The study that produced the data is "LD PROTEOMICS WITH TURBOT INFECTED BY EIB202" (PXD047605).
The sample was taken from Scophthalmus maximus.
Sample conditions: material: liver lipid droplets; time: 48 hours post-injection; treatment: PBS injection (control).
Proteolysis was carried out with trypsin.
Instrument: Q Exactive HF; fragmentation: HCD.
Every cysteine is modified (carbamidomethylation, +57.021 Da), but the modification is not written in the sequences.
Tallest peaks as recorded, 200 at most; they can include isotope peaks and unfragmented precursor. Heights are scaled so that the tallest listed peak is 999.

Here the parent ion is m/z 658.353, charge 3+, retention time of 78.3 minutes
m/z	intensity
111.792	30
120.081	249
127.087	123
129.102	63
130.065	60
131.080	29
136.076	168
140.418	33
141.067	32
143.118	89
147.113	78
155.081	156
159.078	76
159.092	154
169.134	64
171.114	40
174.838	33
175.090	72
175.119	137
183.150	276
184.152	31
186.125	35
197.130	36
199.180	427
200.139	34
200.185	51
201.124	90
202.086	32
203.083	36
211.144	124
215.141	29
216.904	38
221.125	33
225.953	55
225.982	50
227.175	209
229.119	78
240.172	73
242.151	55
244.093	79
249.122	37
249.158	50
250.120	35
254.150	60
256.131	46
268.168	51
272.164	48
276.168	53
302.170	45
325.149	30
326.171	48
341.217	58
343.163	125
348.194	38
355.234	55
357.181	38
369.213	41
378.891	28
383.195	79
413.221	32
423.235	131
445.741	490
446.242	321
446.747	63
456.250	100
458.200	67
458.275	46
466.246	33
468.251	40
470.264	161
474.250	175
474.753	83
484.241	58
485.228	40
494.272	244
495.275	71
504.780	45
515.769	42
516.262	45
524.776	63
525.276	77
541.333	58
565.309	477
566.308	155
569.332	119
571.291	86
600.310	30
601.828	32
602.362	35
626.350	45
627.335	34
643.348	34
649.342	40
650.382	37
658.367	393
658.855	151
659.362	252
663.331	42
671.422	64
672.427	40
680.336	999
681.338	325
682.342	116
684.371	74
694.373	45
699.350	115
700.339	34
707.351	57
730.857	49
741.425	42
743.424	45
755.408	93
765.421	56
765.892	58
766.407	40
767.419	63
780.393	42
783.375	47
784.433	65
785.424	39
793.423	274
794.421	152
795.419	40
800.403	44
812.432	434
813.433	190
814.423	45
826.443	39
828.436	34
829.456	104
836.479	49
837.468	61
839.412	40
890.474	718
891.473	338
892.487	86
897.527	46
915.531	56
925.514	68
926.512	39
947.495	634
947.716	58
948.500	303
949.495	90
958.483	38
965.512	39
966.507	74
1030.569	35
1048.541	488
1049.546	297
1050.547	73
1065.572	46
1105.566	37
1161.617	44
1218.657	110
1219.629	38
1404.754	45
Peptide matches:
#1 LIQDVWGITGPIDAAFTR 99%
Chemical formula: C91H141N23O26
Backbone bonds with an ion: 16 of 17
Order not shown by the fragments: none
Ions assigned:
immonium F: 120.081
internal-GP-CO: 127.087
internal-TG-CO: 131.080
internal-TG-H2O: 141.067
internal-GI-CO: 143.118
internal-GP: 155.081
internal-TG: 159.078
immonium W: 159.092
internal-GI: 171.114
y1: 175.119
internal-PI-CO: 183.150
internal-PI-CO isotope: 184.152
internal-IT-H2O: 197.130
a2: 199.180
a2 isotope: 200.185
internal-ID-CO: 201.124
internal-PI: 211.144
internal-IT: 215.141
b2: 227.175
internal-ID: 229.119
internal-IQ: 242.151
internal-QD: 244.093
internal-FT: 249.122
internal-TGP: 256.131
internal-GPI: 268.168
y2: 276.168
internal-PID: 326.171
internal-QDV: 343.163
b3: 355.234
internal-ITGP: 369.213
internal-GPID: 383.195
y3: 423.235
y8++: 445.741
y8++ isotope: 446.242
y8++ 2nd isotope: 446.747
internal-DVWG: 458.200
b4: 470.264
y9++: 474.250
y9++ isotope: 474.753
y4: 494.272
y4 isotope: 495.275
y10-H2O++: 515.769
y10-NH3++: 516.262
y10++: 524.776
y10++ isotope: 525.276
a5: 541.333
y5: 565.309
y5 isotope: 566.308
b5: 569.332
y6: 680.336
y6 isotope: 681.338
y6 2nd isotope: 682.342
b6: 755.408
a7: 784.433
y7: 793.423
y7 isotope: 794.421
y7 2nd isotope: 795.419
b7: 812.432
b7 isotope: 813.433
y8: 890.474
y8 isotope: 891.473
b8: 925.514
b8 isotope: 926.512
y9: 947.495
y9 isotope: 948.500
y10: 1048.541
y10 isotope: 1049.546
y10 2nd isotope: 1050.547
b10-H2O: 1065.572
y11: 1161.617
y12: 1218.657